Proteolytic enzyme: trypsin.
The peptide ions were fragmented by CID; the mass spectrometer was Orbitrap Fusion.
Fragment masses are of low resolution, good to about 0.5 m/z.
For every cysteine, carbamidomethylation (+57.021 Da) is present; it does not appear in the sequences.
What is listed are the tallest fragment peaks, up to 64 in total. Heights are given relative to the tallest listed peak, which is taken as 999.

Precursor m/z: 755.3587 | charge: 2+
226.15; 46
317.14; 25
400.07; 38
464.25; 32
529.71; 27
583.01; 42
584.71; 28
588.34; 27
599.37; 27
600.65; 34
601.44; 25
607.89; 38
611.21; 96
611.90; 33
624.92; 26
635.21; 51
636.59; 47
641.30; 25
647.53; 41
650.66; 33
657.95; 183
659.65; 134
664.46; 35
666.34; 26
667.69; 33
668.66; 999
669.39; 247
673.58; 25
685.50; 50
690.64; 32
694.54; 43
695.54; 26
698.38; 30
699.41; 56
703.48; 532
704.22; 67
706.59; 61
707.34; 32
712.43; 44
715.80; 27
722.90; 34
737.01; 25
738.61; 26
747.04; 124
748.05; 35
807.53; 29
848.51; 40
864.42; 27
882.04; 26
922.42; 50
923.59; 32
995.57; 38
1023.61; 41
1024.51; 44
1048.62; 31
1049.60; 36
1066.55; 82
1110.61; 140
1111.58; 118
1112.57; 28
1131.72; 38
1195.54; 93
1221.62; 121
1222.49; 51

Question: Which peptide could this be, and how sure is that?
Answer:
* SSPQSTDTAM(ox)DLLK [99%]

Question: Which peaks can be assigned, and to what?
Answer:
mz,ion
588.34,b6
659.65,y12-18^2
668.66,y12^2
703.48,b7
706.59,y6
807.53,y7
922.42,y8
923.59,y8 13C
1023.61,y9
1110.61,y10
1111.58,y10 13C
1221.62,y11-17
1222.49,y11-17 13C